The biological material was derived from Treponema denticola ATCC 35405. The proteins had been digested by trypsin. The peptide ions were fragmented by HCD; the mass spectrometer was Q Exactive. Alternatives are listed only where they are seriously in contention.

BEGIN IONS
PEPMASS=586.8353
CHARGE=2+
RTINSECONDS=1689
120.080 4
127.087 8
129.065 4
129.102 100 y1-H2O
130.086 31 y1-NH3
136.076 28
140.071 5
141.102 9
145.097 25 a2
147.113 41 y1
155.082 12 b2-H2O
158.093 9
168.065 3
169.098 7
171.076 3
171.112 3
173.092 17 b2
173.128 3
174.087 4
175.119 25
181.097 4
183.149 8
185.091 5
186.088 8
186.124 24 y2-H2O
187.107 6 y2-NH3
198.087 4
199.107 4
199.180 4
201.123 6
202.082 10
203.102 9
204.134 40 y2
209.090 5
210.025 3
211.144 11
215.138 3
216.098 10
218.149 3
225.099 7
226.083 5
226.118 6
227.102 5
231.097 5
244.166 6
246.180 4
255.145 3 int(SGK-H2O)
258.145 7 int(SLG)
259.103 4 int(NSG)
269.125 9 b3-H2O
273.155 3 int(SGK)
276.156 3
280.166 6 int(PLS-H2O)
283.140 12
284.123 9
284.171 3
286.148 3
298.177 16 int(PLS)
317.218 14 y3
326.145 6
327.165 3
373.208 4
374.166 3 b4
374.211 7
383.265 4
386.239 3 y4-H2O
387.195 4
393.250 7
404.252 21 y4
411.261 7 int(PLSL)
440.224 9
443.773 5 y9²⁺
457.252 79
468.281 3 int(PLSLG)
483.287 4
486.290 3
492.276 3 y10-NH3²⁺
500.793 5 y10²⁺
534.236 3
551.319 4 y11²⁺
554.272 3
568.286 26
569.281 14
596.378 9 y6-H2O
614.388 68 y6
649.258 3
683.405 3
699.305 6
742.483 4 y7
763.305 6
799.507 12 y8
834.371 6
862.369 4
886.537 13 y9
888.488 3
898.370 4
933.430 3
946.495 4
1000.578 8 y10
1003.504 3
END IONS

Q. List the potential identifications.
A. ATNSGKPLSLGK [firm, 99%]

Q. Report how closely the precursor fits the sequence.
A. The theoretical value, m/z 586.8353, yields a relative error of 0.0 ppm.